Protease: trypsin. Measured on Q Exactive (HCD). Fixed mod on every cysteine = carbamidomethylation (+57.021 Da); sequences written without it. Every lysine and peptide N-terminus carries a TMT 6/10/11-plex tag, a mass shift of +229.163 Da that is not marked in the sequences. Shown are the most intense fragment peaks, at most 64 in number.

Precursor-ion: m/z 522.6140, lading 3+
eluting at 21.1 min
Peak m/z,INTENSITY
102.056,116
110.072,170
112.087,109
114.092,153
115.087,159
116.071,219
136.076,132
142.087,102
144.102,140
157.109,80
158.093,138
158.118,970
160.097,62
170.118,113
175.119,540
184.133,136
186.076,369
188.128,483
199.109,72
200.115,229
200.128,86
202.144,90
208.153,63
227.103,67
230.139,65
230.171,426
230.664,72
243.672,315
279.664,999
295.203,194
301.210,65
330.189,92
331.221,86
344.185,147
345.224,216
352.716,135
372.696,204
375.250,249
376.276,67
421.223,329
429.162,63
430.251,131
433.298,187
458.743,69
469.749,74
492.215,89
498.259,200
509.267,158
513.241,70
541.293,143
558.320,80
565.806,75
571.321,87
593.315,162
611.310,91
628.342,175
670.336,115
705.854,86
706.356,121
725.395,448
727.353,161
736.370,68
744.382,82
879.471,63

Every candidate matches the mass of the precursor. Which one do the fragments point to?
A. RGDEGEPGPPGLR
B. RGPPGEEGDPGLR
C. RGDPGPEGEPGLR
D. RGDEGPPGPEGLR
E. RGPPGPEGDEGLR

Option D: RGDEGPPGPEGLR.

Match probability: 99%
Peak identities: {"E immonium": 102.06, "R-NH3 immonium": 112.09, "y1-H2O": 157.11, "y1-NH3": 158.09, "y1": 175.12, "tag ion": 230.17, "b3++": 279.66, "b4++": 344.19, "y3": 345.22, "b5++": 372.70, "b6++": 421.22, "b7++": 469.75, "b8++": 498.26, "b3-NH3": 541.29, "b3": 558.32, "y5": 571.32, "b10++": 611.31, "y6": 628.34, "b4-NH3": 670.34, "y7": 725.40, "b5-NH3": 727.35, "b5": 744.38, "y9": 879.47}